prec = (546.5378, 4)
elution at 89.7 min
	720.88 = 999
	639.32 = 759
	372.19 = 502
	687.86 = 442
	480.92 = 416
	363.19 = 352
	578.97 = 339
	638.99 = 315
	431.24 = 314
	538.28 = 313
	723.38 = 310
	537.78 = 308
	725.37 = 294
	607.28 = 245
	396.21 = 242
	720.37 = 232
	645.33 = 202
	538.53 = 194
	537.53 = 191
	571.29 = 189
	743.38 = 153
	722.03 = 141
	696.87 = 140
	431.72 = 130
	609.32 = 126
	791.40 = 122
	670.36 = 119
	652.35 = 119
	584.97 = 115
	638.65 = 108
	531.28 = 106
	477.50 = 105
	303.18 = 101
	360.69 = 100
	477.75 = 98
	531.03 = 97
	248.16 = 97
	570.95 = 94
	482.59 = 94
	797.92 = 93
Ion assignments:
303.18 → y2
360.69 → b6++
363.19 → y7-H2O++
372.19 → y7++
396.21 → b7++
431.24 → y3
431.72 → b8++
480.92 → b13+++
584.97 → b17+++
607.28 → b5
652.35 → y12-H2O++
670.36 → b12++
687.86 → y13-H2O++
696.87 → y13++
720.37 → b6
720.88 → b13++
723.38 → y14-H2O++
725.37 → y7-H2O
743.38 → y7
791.40 → b7
797.92 → b15++
Peptide candidates:
  RTFSDLAAQLHVTPGSAQQR: good
Mods: none; Calculated mass: 2182.1243 Da; Intensity explained: 59%; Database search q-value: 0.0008; Precursor neutral mass: 2182.122 Da; Order not shown by the fragments: R1-D5, Q9-V12, P14-G15, S16-A17, Q19-R20

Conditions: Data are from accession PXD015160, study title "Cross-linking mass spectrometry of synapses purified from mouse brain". This sample is of Mus musculus origin. Synaptosomes cross-linked with 1 mM DSSO, urea denaturation, DTT/iodoacetamide, Lys-C and trypsin digestion, C18 desalting, SCX fractionation; C18 reversed-phase LC, Orbitrap Fusion CID-MS2-MS3-ETD-MS2. Recorded for this sample: material: hippocampal synaptosomes; treatment: DSSO cross-linking. Digest: trypsin. Tandem mass spectra were obtained on LTQ Orbitrap by means of CID fragmentation.